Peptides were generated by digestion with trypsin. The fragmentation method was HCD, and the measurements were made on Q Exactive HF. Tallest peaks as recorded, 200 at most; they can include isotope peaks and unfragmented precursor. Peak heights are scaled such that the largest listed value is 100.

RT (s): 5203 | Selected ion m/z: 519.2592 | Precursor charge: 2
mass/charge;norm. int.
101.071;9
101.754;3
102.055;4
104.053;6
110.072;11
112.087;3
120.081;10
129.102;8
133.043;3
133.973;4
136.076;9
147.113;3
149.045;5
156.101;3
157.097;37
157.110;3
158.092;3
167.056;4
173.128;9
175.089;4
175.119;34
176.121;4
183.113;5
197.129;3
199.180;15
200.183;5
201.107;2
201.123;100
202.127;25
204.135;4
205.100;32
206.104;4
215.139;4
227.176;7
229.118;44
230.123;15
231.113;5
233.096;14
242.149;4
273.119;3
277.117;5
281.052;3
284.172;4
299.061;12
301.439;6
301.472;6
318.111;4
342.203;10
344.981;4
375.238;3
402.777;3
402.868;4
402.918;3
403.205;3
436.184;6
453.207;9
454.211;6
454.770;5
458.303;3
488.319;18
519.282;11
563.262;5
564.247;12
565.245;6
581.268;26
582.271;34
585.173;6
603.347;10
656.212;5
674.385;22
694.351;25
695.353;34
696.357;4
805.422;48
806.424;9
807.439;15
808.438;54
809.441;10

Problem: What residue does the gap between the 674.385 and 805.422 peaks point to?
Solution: Peak-to-peak difference 131.037; matches methionine (M), residue mass 131.040.

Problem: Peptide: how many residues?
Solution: The peptide is 9 residues long.

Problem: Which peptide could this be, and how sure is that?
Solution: TMMADIISR
Certainty: 99%

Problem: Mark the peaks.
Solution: {"175.119": "y1", "375.238": "y3", "488.319": "y4", "603.347": "y5", "674.385": "y6", "805.422": "y7", "233.096": "b2", "157.110": "y1-H2O", "158.092": "y1-NH3", "205.100": "a2", "318.111": "internal-MAD", "342.203": "internal-DII", "104.053": "M immonium", "112.087": "R-NH3 immonium", "176.121": "y1 iso1", "206.104": "a2 iso1", "806.424": "y7 iso1"}

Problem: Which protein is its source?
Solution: Flavin-containing monooxygenase (A0A8D1QH68), residues 404 to 412; the same sequence is also encoded elsewhere (other genes: 3).

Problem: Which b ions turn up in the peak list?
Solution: b2.